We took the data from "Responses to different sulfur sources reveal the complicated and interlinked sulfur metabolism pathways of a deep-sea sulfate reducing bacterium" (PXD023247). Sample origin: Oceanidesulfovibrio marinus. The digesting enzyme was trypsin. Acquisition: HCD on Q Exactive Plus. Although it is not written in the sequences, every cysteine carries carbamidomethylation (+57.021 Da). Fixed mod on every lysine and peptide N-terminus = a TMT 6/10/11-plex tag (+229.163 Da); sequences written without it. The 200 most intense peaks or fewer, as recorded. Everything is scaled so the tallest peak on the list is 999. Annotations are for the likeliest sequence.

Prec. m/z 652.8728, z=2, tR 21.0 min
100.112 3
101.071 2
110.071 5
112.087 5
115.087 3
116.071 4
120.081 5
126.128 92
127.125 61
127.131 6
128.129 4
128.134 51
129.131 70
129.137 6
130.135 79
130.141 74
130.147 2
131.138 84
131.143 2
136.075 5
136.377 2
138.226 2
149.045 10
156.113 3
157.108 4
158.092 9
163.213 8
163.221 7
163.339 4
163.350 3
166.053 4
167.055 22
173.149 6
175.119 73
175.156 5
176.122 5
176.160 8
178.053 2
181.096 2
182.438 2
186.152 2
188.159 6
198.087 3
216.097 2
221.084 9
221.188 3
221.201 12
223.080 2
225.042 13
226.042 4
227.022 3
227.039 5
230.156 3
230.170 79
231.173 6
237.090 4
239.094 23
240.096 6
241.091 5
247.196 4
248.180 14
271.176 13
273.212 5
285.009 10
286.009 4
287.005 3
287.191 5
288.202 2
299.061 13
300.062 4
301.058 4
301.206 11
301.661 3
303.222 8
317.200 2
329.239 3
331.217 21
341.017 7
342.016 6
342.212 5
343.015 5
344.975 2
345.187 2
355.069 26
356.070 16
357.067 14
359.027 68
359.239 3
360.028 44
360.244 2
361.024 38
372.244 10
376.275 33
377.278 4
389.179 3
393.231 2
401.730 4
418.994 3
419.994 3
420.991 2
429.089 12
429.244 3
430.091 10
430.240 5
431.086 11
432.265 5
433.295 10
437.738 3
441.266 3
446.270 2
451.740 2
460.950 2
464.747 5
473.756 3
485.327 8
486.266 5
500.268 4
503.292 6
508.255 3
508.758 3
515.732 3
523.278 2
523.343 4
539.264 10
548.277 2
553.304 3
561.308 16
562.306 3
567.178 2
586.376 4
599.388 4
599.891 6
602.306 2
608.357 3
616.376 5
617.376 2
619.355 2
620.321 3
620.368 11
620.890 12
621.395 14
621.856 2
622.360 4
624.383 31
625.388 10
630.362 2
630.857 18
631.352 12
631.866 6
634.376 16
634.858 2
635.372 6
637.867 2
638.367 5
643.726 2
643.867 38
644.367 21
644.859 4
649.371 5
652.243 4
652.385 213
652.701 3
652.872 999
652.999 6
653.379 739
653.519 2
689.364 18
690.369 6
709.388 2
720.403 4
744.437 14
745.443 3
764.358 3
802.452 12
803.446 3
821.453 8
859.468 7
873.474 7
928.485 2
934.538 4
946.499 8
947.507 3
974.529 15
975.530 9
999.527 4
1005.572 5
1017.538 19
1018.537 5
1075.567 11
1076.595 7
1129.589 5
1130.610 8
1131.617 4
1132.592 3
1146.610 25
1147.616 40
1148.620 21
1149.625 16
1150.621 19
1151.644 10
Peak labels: immonium Q (101.071); immonium R-NH3 (112.087); reporter ion (126.128); reporter ion (127.125); reporter ion (127.131); reporter ion (128.129); reporter ion (128.134); reporter ion (129.131); reporter ion (129.137); reporter ion (130.135); reporter ion (130.141); reporter ion (130.147); reporter ion (131.138); reporter ion (131.143); y1-H2O (157.108); y1-NH3 (158.092); y1 (175.119); y1 iso1 (176.122); GSA-H2O internal (198.087); GSA internal (216.097); tag ion (230.170); tag ion iso1 (231.173); y2-NH3 (271.176); y2 (288.202); a1 (303.222); b1 (331.217); y3-NH3 (342.212); y3 (359.239); y4-NH3 (429.244); b2 (432.265); y4 (446.270); y5-NH3 (486.266); y5 (503.292); b3 (561.308); b3 iso1 (562.306); y6 (616.376); y6 iso1 (617.376); prec-H2O^2 (643.867); prec-H2O^2 iso1 (644.367); prec^2 (652.872); prec^2 iso1 (653.379); b4 (689.364); b4 iso1 (690.369); y7 (744.437); y7 iso1 (745.443); b5 (802.452); b6 (859.468); y8 (873.474); b7-H2O (928.485); b7 (946.499); b7 iso1 (947.507); y9 (974.529); y9 iso1 (975.530); b8-H2O (999.527); b8 (1017.538); b8 iso1 (1018.537); b9 (1130.610); b9 iso1 (1131.617)
Candidate: TTEQIGSAIR (prob. 99%)
Mods: only the fixed ones | Formula: C52[13C]4H98N15[15N]O19 | Calculated monoisotopic mass: 1303.7299 Da | Bonds covered: 9 of 9 | Protein match: Polysaccharide export outer membrane protein (E8L03_20180, A0ABX6NK97) | Neutral mass: 1303.731 Da | Order not fixed by the main ion series: none